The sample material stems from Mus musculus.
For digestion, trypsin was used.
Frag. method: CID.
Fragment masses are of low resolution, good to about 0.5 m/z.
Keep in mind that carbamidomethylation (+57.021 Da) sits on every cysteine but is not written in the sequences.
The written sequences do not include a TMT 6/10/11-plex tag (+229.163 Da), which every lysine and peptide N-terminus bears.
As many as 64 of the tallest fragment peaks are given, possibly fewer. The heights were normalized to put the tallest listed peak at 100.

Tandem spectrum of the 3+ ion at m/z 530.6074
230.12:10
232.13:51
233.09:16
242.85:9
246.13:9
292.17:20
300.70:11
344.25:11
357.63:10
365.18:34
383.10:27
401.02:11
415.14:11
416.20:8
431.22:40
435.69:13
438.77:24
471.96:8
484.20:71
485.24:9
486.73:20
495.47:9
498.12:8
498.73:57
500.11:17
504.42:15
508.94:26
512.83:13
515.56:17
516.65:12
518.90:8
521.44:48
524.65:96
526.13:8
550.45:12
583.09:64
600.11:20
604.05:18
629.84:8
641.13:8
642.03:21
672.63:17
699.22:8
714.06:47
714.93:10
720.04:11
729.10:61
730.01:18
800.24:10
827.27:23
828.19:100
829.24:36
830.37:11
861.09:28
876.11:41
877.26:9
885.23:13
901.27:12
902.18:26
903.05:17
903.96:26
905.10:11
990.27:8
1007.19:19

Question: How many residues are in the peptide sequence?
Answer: The peptide has 11 residues.

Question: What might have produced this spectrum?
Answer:
#1 NQQEFMVTHAR, confident

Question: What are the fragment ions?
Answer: 292.17 y5²⁺, 357.63 y6²⁺, 383.10 y3, 431.22 y7²⁺, 438.77 b5²⁺, 471.96 b2, 484.20 y4, 485.24 y4 iso1, 524.65 precursor-H2O³⁺, 583.09 y5, 600.11 b3, 604.05 b8²⁺, 672.63 b9²⁺, 699.22 b10-H2O²⁺, 714.06 y6, 714.93 y6 iso1, 729.10 b4, 730.01 b4 iso1, 861.09 y7, 876.11 b5, 877.26 b5 iso1, 990.27 y8, 1007.19 b6

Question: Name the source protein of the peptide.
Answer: Plasminogen receptor (KT) (Plgrkt, Q9D3P8), residues 15 to 25.

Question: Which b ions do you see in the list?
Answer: b2, b3, b4, b5, b6, b8 and b9.

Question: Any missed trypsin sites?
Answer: No missed cleavages.